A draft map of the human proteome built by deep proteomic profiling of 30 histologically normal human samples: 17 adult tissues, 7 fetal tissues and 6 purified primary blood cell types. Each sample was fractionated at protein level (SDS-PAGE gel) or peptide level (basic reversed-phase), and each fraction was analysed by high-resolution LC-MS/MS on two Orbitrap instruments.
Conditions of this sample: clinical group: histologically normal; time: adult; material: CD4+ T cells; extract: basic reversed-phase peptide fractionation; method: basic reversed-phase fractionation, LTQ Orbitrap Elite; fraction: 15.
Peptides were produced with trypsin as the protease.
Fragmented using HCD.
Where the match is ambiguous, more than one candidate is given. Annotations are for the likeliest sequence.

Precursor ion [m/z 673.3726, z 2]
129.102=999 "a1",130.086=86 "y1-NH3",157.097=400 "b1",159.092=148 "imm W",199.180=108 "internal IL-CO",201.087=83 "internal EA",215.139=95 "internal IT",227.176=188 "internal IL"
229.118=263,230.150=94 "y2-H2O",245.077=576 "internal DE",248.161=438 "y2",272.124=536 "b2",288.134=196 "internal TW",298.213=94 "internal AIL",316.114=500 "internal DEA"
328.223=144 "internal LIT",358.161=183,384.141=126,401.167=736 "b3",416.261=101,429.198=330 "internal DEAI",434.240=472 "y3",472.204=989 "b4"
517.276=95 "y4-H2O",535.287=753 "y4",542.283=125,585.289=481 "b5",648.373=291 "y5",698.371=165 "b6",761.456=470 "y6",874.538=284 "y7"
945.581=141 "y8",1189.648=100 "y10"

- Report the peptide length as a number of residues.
  11 residues long.

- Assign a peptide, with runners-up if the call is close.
  [Carbamyl]-IDEAILITWTK
Conf.: high, 99%

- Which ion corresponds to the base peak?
  m/z 129.102 = a1; the first residue (I), charge 1+, minus CO.

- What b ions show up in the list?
  b1, b2, b3, b4, b5 and b6.

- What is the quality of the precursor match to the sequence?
  Calculated m/z 673.3717 implies an error of +1.3 ppm.

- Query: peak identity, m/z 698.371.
  You are looking at b6 at m/z 698.371, which corresponds to the first 6 residues (IDEAIL), charge 1+.